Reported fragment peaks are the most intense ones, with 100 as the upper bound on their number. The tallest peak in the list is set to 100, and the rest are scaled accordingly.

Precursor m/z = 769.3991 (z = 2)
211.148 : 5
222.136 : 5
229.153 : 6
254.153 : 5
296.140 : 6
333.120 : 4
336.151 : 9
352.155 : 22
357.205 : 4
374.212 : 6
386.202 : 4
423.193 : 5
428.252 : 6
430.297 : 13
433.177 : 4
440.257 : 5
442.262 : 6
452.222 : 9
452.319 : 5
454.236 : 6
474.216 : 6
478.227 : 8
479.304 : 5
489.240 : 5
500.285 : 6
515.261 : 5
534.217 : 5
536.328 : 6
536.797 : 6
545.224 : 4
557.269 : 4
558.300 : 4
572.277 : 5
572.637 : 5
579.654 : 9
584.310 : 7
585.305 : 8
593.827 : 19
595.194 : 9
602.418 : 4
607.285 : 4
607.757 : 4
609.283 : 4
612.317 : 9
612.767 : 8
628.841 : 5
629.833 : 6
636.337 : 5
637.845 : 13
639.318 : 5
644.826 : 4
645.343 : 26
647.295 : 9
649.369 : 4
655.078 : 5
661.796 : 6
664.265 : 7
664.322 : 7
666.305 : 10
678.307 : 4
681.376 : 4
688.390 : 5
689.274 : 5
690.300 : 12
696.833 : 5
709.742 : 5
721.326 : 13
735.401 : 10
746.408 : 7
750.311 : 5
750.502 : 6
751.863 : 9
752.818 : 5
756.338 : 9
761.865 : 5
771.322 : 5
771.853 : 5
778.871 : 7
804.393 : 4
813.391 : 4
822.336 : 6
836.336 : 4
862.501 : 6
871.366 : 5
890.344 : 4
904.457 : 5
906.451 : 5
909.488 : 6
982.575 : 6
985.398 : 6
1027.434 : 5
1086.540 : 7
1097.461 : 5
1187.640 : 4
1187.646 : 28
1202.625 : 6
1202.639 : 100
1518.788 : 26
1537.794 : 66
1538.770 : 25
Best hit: TFSPQEIASM[Oxidation]VLAK, probable, 90%
Elemental formula: C68H112N16O22S; Precursor error: -1.4 ppm; Cleavages seen: 5 of 13; Protein's organism: Akkermansia muciniphila; Observed mass: 1536.784 Da; Residues the ladder does not order: T1-F2, P4-E6, A8-M10, V11-K14
Fragment annotation: 430.297 y4, 735.401 y7 +ASM[Oxidation], 1202.639 y11, 645.343 y12^2 +S, 336.151 b3 +TFS, 690.300 b6 +PQE, 636.337 y12-H2O^2

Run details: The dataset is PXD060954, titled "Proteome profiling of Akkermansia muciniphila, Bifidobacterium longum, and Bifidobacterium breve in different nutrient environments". organism=Akkermansia muciniphila ATCC BAA-835. Recorded for this sample: strain: ATCC BAA-835; treatment: monoculture; medium: BHI base medium; material: cell pellet; time: 24 h. The enzyme used for digestion was trypsin. Data were collected on timsTOF Pro.